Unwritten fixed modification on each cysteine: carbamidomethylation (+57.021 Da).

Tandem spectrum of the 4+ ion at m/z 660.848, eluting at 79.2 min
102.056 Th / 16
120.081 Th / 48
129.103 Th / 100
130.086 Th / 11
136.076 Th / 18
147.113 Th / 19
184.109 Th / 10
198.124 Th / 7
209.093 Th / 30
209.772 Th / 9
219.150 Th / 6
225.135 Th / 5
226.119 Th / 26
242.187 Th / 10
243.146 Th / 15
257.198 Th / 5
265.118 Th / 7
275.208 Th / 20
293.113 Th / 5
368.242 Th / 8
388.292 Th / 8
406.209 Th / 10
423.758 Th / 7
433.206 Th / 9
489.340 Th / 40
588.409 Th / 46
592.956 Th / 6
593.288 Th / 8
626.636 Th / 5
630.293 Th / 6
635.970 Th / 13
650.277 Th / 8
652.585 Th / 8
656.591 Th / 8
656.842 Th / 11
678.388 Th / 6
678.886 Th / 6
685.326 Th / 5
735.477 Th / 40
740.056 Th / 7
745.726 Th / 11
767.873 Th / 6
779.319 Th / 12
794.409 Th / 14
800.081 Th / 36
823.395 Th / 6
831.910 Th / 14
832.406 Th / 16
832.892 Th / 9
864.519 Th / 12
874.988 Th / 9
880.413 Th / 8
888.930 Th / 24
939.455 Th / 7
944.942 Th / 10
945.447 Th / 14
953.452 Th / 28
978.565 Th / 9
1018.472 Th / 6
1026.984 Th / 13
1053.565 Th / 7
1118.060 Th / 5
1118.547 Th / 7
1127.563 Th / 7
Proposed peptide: NKYEDEINKRTAAENEFVTLKK [high, 99%]
Mods: none; Elemental formula: C115H186N32O39; Backbone bonds with an ion: 14 of 21; Neutral mass: 2639.363 Da; Stretches of unproven order: N1-K2, N8-E14
Identified fragments: 102.06 (imm(E)) | 120.08 (imm(F)) | 129.10 (y1-H2O) | 130.09 (y1-NH3) | 136.08 (imm(Y)) | 147.11 (y1) | 225.14 (b2-H2O) | 226.12 (b2-NH3) | 242.19 (int. LK) | 243.15 (b2) | 257.20 (y2-H2O) | 265.12 (int. YE-CO) | 275.21 (y2) | 293.11 (int. YE) | 368.24 (y6++) | 388.29 (y3) | 406.21 (b3) | 423.76 (y7-H2O++) | 489.34 (y4) | 588.41 (y5) | 592.96 (b15+++) | 593.29 (b15+++ isotope) | 635.97 (b16+++) | 650.28 (b5) | 656.59 (precursor-NH3++++) | 656.84 (precursor-NH3++++ isotope) | 735.48 (y6) | 745.73 (y19+++) | 779.32 (b6) | 800.08 (y20+++) | 823.40 (b14-NH3++) | 831.91 (b14++) | 832.41 (b14++ isotope) | 864.52 (y7) | 874.99 (y15++) | 880.41 (b15-NH3++) | 888.93 (b15++) | 944.94 (b16-NH3++) | 945.45 (b16-NH3++ isotope) | 953.45 (b16++) | 978.57 (y8) | 1018.47 (b17-NH3++) | 1026.98 (b17++) | 1053.57 (y18++)

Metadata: Organism: Homo sapiens. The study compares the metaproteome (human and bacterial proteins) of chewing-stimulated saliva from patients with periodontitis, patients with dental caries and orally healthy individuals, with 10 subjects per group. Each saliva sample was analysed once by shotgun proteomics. Sample details: material: stimulated saliva; extract: LysC and trypsin digest; method: nano-LC C18 reversed phase, Q Exactive HF, top12 DDA HCD. Cleaved with trypsin. Fragmentation | HCD.